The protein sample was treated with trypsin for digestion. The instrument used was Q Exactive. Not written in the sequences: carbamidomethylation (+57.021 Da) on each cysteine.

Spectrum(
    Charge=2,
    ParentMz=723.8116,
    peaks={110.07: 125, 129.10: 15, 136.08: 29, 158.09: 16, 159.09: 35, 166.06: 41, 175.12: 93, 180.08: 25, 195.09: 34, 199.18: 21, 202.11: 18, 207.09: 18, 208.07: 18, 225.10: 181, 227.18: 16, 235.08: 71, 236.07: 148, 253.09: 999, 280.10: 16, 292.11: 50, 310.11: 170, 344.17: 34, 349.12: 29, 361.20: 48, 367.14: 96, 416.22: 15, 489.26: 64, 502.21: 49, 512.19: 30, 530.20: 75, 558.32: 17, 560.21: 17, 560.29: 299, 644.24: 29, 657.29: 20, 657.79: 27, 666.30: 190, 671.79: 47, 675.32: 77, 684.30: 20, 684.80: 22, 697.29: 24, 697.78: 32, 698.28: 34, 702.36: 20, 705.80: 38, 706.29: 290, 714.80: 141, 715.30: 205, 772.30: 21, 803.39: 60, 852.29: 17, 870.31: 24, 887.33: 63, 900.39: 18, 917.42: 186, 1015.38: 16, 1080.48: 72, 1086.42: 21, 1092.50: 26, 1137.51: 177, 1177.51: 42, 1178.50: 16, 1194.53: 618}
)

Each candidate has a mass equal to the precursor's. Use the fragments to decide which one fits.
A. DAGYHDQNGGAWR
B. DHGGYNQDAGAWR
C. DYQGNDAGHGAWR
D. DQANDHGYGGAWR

B fits best. Counting the matched b and y ions gives 6 for A, 19 for B, 6 for C and 6 for D.

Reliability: 99%
Ion assignments: 110.07 -> imm H, 136.08 -> imm Y, 158.09 -> y1-NH3+, 159.09 -> imm W, 175.12 -> y1+, 195.09 -> internal HG, 225.10 -> a2+, 235.08 -> b2-H2O+, 253.09 -> b2+, 292.11 -> b3-H2O+, 310.11 -> b3+, 344.17 -> y2-NH3+, 349.12 -> b4-H2O+, 361.20 -> y2+, 367.14 -> b4+, 489.26 -> y4+, 502.21 -> a5+, 512.19 -> b5-H2O+, 530.20 -> b5+, 560.29 -> y5+, 644.24 -> b6+, 657.29 -> y12-H2O++, 657.79 -> y12-NH3++, 666.30 -> y12++, 675.32 -> y6+, 714.80 -> prec-H2O++, 715.30 -> prec-NH3++, 772.30 -> b7+, 803.39 -> y7+, 870.31 -> b8-NH3+, 887.33 -> b8+, 900.39 -> y8-NH3+, 917.42 -> y8+, 1080.48 -> y9+, 1086.42 -> b11+, 1137.51 -> y10+, 1177.51 -> y11-NH3+, 1194.53 -> y11+